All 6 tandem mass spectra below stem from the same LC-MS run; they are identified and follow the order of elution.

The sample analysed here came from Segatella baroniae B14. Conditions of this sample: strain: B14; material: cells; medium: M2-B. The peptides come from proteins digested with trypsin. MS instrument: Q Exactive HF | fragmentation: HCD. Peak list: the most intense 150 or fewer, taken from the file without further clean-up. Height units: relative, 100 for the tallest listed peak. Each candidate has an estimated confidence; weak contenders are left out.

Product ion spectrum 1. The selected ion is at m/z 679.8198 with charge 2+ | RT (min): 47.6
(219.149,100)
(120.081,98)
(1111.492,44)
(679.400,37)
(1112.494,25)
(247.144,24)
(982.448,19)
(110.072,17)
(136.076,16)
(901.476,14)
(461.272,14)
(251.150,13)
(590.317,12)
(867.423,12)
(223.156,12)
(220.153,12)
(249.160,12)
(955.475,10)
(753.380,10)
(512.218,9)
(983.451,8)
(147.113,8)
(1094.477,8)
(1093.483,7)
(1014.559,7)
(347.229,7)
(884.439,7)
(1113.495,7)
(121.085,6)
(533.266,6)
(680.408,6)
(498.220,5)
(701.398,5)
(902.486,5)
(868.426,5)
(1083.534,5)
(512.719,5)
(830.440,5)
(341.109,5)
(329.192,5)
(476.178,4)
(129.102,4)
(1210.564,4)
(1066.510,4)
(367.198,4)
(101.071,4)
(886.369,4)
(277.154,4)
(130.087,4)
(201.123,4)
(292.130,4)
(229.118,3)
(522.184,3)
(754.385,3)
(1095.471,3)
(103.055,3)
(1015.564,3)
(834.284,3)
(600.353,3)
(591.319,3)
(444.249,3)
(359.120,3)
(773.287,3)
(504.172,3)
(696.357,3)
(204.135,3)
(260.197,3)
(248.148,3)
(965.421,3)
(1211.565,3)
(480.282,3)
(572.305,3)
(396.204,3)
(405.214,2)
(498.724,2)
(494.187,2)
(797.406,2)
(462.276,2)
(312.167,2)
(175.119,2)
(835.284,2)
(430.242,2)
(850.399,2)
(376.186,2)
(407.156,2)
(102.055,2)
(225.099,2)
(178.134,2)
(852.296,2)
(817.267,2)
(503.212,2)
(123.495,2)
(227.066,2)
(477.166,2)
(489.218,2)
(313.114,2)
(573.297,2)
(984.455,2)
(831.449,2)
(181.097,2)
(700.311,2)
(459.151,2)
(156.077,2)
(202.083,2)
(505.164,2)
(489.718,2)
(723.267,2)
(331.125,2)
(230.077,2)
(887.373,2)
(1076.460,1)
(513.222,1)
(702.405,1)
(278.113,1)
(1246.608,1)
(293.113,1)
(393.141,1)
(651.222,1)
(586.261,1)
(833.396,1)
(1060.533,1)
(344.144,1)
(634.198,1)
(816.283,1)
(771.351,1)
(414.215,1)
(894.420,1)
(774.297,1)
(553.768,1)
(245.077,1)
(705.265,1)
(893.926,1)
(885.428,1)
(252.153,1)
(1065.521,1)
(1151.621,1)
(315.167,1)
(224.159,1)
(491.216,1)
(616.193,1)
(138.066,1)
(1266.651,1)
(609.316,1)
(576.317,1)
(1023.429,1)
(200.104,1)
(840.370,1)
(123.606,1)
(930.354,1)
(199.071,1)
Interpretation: FVEDNYENSIK via the M+1 peak [99%]
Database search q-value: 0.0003
Assignments: 147.113 y1+, 260.197 y2+, 347.229 y3+, 461.272 y4+, 590.317 y5+, 753.380 y6+, 867.423 y7+, 982.448 y8+, 1111.492 y9+, 1210.564 y10+, 247.144 b2+, 376.186 b3+, 491.216 b4+, 129.102 y1-H2O+, 130.087 y1-NH3+, 444.249 y4-NH3+, 572.305 y5-H2O+, 850.399 y7-NH3+, 965.421 y8-NH3+, 1093.483 y9-H2O+, 219.149 a2+, 201.123 internal SI, 202.083 internal NS, 227.066 internal ED-H2O, 229.118 internal VE, 230.077 internal DN, 245.077 internal ED, 278.113 internal NY, 293.113 internal YE, 313.114 internal ENS-H2O, 315.167 internal NSI, 331.125 internal ENS, 341.109 internal EDN-H2O, 344.144 internal VED, 359.120 internal EDN, 393.141 internal DNY, 407.156 internal NYE, 494.187 internal YENS, 522.184 internal EDNY, 102.055 imm(E), 120.081 imm(F), 136.076 imm(Y), 121.085 imm(F) iso1, 220.153 a2+ iso1, 248.148 b2+ iso1, 462.276 y4+ iso1, 591.319 y5+ iso1, 754.385 y6+ iso1, 868.426 y7+ iso1, 983.451 y8+ iso1, 984.455 y8+ iso2, 1094.477 y9-H2O+ iso1, 1095.471 y9-H2O+ iso2, 1112.494 y9+ iso1, 1113.495 y9+ iso2, 1211.565 y10+ iso1

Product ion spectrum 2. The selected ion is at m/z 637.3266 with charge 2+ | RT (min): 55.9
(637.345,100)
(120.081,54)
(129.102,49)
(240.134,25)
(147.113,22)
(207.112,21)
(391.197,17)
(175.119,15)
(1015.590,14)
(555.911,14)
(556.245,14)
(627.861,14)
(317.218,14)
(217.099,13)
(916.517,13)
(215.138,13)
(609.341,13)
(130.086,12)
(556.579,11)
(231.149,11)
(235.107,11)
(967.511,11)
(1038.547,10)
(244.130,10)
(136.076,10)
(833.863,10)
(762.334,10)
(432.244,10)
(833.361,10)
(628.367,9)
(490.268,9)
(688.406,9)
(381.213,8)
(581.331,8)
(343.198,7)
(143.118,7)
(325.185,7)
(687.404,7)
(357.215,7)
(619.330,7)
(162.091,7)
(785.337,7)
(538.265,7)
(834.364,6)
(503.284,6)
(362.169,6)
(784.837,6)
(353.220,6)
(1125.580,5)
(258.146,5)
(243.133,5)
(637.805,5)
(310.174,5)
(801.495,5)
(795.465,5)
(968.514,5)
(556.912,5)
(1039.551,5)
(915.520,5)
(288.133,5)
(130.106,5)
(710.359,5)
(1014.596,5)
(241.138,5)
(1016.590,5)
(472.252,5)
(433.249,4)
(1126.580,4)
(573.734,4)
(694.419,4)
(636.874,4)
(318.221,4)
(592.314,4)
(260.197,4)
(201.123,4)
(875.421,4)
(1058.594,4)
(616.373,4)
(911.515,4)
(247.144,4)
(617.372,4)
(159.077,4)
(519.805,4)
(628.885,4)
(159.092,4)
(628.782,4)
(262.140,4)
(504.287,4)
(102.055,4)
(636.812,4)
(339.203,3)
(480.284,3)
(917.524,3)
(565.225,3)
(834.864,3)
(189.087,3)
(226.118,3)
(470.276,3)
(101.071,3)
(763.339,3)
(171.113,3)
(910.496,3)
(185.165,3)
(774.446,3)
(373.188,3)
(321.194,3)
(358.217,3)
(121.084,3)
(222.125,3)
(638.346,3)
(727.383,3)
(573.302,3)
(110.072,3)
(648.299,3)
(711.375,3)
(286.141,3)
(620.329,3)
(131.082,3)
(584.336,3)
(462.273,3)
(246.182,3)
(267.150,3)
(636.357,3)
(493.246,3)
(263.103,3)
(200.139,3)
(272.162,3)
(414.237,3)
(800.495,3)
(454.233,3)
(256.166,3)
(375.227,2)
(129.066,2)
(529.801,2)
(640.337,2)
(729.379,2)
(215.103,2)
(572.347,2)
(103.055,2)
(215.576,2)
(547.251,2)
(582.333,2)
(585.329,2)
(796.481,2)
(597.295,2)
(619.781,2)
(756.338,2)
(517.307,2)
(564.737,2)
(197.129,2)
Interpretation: FSAGDTITVAYK via the M+1 peak [99%]
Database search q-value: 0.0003
Assignments: 147.113 y1+, 310.174 y2+, 381.213 y3+, 480.284 y4+, 581.331 y5+, 694.419 y6+, 795.465 y7+, 910.496 y8+, 967.511 y9+, 1038.547 y10+, 1125.580 y11+, 235.107 b2+, 129.102 y1-H2O+, 130.086 y1-NH3+, 462.273 y4-H2O+, 339.203 y6-NH3++, 217.099 b2-H2O+, 288.133 b3-H2O+, 207.112 a2+, 272.162 internal TVA, 120.081 imm(F), 136.076 imm(Y), 121.084 imm(F) iso1, 130.106 y1-H2O+ iso1, 582.333 y5+ iso1, 968.514 y9+ iso1, 1039.551 y10+ iso1, 1126.580 y11+ iso1

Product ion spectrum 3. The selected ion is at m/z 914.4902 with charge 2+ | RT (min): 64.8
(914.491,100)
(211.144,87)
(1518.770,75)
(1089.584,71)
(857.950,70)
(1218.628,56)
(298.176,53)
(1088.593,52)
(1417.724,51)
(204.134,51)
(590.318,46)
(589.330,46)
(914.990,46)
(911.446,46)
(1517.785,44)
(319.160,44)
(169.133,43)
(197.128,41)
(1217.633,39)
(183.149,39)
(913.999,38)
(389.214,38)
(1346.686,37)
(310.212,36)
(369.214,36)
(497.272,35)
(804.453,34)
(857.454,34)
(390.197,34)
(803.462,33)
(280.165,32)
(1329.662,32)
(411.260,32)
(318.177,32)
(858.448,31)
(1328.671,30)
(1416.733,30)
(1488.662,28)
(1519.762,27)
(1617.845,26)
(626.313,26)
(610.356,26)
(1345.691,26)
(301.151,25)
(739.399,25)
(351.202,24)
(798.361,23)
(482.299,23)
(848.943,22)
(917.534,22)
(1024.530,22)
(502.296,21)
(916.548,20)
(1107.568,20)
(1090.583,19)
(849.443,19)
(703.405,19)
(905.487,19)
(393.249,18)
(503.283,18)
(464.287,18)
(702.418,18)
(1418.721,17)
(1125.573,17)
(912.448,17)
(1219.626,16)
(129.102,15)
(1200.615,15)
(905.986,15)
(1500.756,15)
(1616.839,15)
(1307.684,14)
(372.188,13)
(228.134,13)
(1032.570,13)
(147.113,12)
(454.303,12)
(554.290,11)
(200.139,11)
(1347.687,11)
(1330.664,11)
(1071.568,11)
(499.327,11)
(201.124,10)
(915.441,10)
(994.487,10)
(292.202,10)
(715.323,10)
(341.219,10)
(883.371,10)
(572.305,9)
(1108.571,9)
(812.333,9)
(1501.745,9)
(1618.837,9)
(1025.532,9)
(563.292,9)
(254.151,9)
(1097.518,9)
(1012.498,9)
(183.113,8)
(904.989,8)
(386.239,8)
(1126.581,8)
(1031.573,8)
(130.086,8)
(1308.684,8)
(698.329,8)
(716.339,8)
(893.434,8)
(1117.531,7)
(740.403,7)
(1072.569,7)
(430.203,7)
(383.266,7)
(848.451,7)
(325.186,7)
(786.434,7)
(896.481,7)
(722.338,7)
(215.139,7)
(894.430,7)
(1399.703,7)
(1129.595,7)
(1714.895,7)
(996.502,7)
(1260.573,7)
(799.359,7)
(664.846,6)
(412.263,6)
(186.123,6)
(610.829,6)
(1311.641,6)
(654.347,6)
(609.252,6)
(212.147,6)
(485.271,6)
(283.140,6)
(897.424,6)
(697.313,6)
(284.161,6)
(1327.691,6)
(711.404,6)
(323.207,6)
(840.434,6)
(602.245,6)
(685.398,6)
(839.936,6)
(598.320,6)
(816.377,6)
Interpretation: IPVTAQEGDITLSLAN(deam)GK [85%]
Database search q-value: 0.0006
Assignments: 147.113 y1+, 204.134 y2+, 319.160 y3+, 390.197 y4+, 503.283 y5+, 590.318 y6+, 703.405 y7+, 804.453 y8+, 917.534 y9+, 1032.570 y10+, 1089.584 y11+, 1218.628 y12+, 1346.686 y13+, 1417.724 y14+, 1518.770 y15+, 1617.845 y16+, 1714.895 y17+, 857.950 y17++, 211.144 b2+, 310.212 b3+, 411.260 b4+, 482.299 b5+, 610.356 b6+, 739.399 b7+, 911.446 b9+, 1024.530 b10+, 1125.573 b11+, 129.102 y1-H2O+, 130.086 y1-NH3+, 186.123 y2-H2O+, 301.151 y3-H2O+, 372.188 y4-H2O+, 572.305 y6-H2O+, 685.398 y7-H2O+, 786.434 y8-H2O+, 1071.568 y11-H2O+, 1200.615 y12-H2O+, 1328.671 y13-H2O+, 1329.662 y13-NH3+, 664.846 y13-H2O++, 1399.703 y14-H2O+, 1500.756 y15-H2O+, 848.943 y17-H2O++, 292.202 b3-H2O+, 393.249 b4-H2O+, 464.287 b5-H2O+, 893.434 b9-H2O+, 1107.568 b11-H2O+, 1307.684 b13-H2O+, 183.149 a2+, 383.266 a4+, 454.303 a5+, 711.404 a7+, 905.487 prec-H2O++, 914.491 prec++, 169.133 internal PV-CO, 183.113 internal VT-H2O, 197.128 internal PV, 201.124 internal VT, 215.139 internal IT, 280.165 internal PVT-H2O, 298.176 internal PVT, 369.214 internal PVTA, 497.272 internal PVTAQ, 626.313 internal PVTAQE, 212.147 b2+ iso1, 412.263 b4+ iso1, 740.403 b7+ iso1, 849.443 y17-H2O++ iso1, 858.448 y17++ iso1, 905.986 prec-H2O++ iso1, 912.448 b9+ iso1, 914.990 prec++ iso1, 1025.532 b10+ iso1, 1072.569 y11-H2O+ iso1, 1090.583 y11+ iso1, 1108.571 b11-H2O+ iso1, 1126.581 b11+ iso1, 1219.626 y12+ iso1, 1308.684 b13-H2O+ iso1, 1330.664 y13-NH3+ iso1, 1347.687 y13+ iso1, 1418.721 y14+ iso1, 1519.762 y15+ iso1, 1618.837 y16+ iso1

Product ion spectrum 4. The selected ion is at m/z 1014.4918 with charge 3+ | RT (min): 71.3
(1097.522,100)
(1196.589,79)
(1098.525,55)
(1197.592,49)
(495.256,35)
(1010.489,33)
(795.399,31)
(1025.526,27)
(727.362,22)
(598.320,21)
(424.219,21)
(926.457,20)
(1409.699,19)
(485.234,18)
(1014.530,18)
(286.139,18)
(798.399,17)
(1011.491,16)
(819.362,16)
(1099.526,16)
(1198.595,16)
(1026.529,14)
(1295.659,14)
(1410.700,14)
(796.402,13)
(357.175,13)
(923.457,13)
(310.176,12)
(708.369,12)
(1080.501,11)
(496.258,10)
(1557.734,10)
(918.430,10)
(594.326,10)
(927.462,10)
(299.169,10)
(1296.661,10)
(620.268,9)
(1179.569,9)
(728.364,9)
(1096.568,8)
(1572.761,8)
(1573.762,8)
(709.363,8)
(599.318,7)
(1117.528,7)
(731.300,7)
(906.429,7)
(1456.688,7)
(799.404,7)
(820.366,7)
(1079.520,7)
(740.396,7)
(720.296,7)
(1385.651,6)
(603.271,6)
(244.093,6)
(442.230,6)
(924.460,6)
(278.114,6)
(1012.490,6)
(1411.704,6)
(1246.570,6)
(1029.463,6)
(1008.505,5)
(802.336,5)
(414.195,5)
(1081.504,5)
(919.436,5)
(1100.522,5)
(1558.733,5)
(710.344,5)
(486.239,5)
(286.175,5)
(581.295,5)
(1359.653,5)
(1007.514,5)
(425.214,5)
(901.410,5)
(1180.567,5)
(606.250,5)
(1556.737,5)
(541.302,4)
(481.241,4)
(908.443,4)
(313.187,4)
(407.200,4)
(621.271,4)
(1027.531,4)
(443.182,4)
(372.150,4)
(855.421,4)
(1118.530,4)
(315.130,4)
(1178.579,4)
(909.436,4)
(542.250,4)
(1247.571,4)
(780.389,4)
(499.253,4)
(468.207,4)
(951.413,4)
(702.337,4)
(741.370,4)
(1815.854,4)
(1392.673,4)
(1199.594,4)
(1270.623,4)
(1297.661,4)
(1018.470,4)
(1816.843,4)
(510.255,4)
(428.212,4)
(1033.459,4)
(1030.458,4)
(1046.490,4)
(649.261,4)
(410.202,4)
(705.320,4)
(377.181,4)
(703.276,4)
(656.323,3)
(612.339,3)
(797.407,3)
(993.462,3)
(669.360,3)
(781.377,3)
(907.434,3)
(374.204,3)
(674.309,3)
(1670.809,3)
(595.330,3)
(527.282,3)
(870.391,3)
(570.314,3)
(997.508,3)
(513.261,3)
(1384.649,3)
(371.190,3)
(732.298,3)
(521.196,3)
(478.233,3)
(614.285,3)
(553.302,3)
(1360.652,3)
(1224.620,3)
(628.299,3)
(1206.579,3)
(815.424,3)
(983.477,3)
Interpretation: ADVAQLEAQVAQDQYNVVSSQSNVANYK via the M+2 peak [90%] or ADVAQLEAQVAQDQ(deam)YNVVSSQSNVANYK via the M+1 peak [5%]
Either deamidation, or the instrument picked a heavier isotope.
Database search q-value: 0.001
Assignments (top candidate): 310.176 y2+, 424.219 y3+, 495.256 y4+, 594.326 y5+, 708.369 y6+, 795.399 y7+, 923.457 y8+, 1010.489 y9+, 1097.522 y10+, 1196.589 y11+, 1295.659 y12+, 1409.699 y13+, 1572.761 y14+, 1815.854 y16+, 286.139 b3+, 357.175 b4+, 485.234 b5+, 598.320 b6+, 727.362 b7+, 798.399 b8+, 926.457 b9+, 1025.526 b10+, 1096.568 b11+, 1224.620 b12+, 478.233 y4-NH3+, 906.429 y8-NH3+, 993.462 y9-NH3+, 1080.501 y10-NH3+, 1178.579 y11-H2O+, 1179.569 y11-NH3+, 1392.673 y13-NH3+, 468.207 b5-NH3+, 581.295 b6-NH3+, 780.389 b8-H2O+, 781.377 b8-NH3+, 1007.514 b10-H2O+, 1008.505 b10-NH3+, 244.093 internal QD, 278.114 internal YN, 286.175 internal VVS, 299.169 internal VAQ, 313.187 internal AQL, 315.130 internal AQD, 371.190 internal QLE, 372.150 internal QDQ, 377.181 internal YNV, 414.195 internal DVAQ, 428.212 internal EAQV, 442.230 internal AQLE, 521.196 internal DQYN, 486.239 b5+ iso1, 496.258 y4+ iso1, 595.330 y5+ iso1, 599.318 b6+ iso1, 728.364 b7+ iso1, 796.402 y7+ iso1, 797.407 y7+ iso2, 799.404 b8+ iso1, 907.434 y8-NH3+ iso1, 908.443 y8-NH3+ iso2, 924.460 y8+ iso1, 927.462 b9+ iso1, 1011.491 y9+ iso1, 1012.490 y9+ iso2, 1026.529 b10+ iso1, 1027.531 b10+ iso2, 1081.504 y10-NH3+ iso1, 1098.525 y10+ iso1, 1099.526 y10+ iso2, 1100.522 y10+ iso3, 1180.567 y11-NH3+ iso1, 1197.592 y11+ iso1, 1198.595 y11+ iso2, 1199.594 y11+ iso3, 1296.661 y12+ iso1, 1297.661 y12+ iso2, 1410.700 y13+ iso1, 1411.704 y13+ iso2, 1573.762 y14+ iso1, 1816.843 y16+ iso1

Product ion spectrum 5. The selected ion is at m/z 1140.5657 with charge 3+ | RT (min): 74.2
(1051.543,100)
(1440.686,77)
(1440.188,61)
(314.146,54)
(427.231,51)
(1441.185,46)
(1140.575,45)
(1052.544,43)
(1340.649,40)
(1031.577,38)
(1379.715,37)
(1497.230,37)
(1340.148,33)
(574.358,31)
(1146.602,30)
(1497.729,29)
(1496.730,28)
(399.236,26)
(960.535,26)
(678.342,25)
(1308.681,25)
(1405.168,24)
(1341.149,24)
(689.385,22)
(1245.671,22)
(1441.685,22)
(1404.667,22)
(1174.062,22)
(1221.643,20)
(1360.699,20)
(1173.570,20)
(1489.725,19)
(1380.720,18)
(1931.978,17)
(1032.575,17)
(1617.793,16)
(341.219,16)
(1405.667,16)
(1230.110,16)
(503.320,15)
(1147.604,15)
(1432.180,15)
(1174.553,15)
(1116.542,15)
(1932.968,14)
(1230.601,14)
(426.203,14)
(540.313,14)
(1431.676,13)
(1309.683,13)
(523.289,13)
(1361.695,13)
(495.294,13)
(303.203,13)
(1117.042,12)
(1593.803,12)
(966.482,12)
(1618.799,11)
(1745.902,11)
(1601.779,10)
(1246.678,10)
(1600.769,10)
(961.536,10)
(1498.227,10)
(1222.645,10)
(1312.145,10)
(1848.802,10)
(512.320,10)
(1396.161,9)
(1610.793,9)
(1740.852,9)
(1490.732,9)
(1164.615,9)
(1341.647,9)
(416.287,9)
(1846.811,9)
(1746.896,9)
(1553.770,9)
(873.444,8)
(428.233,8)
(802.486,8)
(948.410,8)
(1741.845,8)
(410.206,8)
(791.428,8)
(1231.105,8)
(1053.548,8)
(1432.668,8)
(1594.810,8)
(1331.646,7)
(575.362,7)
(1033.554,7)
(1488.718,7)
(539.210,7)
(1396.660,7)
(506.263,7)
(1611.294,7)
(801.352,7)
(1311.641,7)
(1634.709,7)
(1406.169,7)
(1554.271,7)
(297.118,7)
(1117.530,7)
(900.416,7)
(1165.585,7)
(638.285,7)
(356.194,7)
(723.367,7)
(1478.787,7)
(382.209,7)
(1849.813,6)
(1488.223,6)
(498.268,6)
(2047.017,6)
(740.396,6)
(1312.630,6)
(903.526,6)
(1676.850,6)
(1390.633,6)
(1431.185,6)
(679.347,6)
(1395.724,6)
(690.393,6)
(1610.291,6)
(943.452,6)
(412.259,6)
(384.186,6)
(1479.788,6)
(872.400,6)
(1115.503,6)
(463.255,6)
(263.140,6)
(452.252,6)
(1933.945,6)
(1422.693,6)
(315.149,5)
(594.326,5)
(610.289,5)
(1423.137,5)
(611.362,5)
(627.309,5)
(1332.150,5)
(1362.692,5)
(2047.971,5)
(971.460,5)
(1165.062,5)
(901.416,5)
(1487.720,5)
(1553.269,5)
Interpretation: AQNLIAEGYINGQDWKQEDVDAGTIDASLVGK via the M+1 peak [99%]
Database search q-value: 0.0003
Assignments: 303.203 y3+, 416.287 y4+, 503.320 y5+, 574.358 y6+, 689.385 y7+, 903.526 y9+, 960.535 y10+, 1031.577 y11+, 1146.602 y12+, 1245.671 y13+, 1360.699 y14+, 1489.725 y15+, 1617.793 y16+, 1745.902 y17+, 873.444 y17++, 1931.978 y18+, 966.482 y18++, 2047.017 y19+, 1116.542 y21++, 1173.570 y22++, 1230.110 y23++, 1311.641 y24++, 1340.148 y25++, 1404.667 y26++, 1440.188 y27++, 1496.730 y28++, 1553.269 y29++, 1610.291 y30++, 314.146 b3+, 427.231 b4+, 540.313 b5+, 740.396 b7+, 1487.720 b14+, 1600.769 y16-NH3+, 1165.062 y22-NH3++, 1331.646 y25-NH3++, 1396.161 y26-NH3++, 1431.185 y27-H2O++, 1431.676 y27-NH3++, 297.118 b3-NH3+, 410.206 b4-NH3+, 523.289 b5-NH3+, 594.326 b6-NH3+, 723.367 b7-NH3+, 943.452 b9-NH3+, 399.236 a4+, 512.320 a5+, 341.219 internal NLI, 356.194 internal QNL, 412.259 internal NLIA, 315.149 b3+ iso1, 428.233 b4+ iso1, 575.362 y6+ iso1, 690.393 y7+ iso1, 961.536 y10+ iso1, 1032.575 y11+ iso1, 1117.042 y21++ iso1, 1147.604 y12+ iso1, 1174.062 y22++ iso1, 1230.601 y23++ iso1, 1231.105 y23++ iso2, 1246.678 y13+ iso1, 1312.145 y24++ iso1, 1332.150 y25-NH3++ iso1, 1340.649 y25++ iso1, 1341.149 y25++ iso2, 1341.647 y25++ iso3, 1361.695 y14+ iso1, 1362.692 y14+ iso2, 1396.660 y26-NH3++ iso1, 1405.168 y26++ iso1, 1405.667 y26++ iso2, 1406.169 y26++ iso3, 1432.180 y27-NH3++ iso1, 1440.686 y27++ iso1, 1441.185 y27++ iso2, 1441.685 y27++ iso3, 1488.718 b14+ iso1, 1490.732 y15+ iso1, 1497.230 y28++ iso1, 1497.729 y28++ iso2, 1498.227 y28++ iso3, 1553.770 y29++ iso1, 1554.271 y29++ iso2, 1601.779 y16-NH3+ iso1, 1610.793 y30++ iso1, 1611.294 y30++ iso2, 1618.799 y16+ iso1, 1746.896 y17+ iso1, 1932.968 y18+ iso1

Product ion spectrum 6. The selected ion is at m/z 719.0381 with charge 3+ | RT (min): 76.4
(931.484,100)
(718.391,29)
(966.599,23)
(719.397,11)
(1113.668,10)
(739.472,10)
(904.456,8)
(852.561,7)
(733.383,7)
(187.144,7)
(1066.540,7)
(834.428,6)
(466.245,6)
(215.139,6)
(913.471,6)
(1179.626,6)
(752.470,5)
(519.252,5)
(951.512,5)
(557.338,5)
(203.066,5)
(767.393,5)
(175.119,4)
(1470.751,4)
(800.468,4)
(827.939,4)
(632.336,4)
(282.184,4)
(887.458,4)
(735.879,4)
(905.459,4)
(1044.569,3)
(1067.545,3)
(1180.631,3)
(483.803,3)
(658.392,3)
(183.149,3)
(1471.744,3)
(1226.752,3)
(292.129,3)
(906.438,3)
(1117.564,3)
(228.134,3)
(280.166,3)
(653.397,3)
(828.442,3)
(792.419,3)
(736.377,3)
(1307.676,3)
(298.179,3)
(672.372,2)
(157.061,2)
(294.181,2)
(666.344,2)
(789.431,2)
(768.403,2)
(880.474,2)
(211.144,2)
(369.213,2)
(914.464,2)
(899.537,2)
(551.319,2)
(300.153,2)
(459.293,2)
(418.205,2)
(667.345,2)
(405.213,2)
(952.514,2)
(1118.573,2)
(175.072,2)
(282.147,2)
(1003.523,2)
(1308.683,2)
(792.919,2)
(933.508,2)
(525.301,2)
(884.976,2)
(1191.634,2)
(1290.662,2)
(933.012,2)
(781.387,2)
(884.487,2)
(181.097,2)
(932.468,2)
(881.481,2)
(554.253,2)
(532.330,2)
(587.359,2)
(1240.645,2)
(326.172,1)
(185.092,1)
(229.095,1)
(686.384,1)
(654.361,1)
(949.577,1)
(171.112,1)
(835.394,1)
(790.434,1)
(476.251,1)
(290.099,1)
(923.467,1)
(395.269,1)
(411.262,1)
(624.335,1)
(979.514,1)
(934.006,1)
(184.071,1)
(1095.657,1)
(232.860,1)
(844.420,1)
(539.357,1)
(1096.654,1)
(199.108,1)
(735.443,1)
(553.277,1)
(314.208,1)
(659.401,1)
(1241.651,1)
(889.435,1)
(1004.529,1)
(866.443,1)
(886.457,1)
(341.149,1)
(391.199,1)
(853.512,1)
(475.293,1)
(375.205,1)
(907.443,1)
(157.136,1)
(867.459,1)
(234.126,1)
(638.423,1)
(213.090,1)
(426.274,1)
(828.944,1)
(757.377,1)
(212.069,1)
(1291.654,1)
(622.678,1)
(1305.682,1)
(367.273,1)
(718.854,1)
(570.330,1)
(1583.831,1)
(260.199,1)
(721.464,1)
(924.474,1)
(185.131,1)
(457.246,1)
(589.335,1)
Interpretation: SDSPLAIYQLDALTDKEFK via the M+1 peak [99%]
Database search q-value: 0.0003
Assignments: 294.181 y2+, 551.319 y4+, 666.344 y5+, 767.393 y6+, 880.474 y7+, 951.512 y8+, 1066.540 y9+, 1179.626 y10+, 1307.676 y11+, 1470.751 y12+, 735.879 y12++, 1583.831 y13+, 792.419 y13++, 827.939 y14++, 884.487 y15++, 933.012 y16++, 203.066 b2+, 290.099 b3+, 866.443 b16++, 405.213 y3-H2O+, 1290.662 y11-NH3+, 175.072 a2+, 667.345 y5+ iso1, 736.377 y12++ iso1, 768.403 y6+ iso1, 792.919 y13++ iso1, 828.442 y14++ iso1, 828.944 y14++ iso2, 881.481 y7+ iso1, 933.508 y16++ iso1, 934.006 y16++ iso2, 952.514 y8+ iso1, 1067.545 y9+ iso1, 1180.631 y10+ iso1, 1291.654 y11-NH3+ iso1, 1308.683 y11+ iso1, 1471.744 y12+ iso1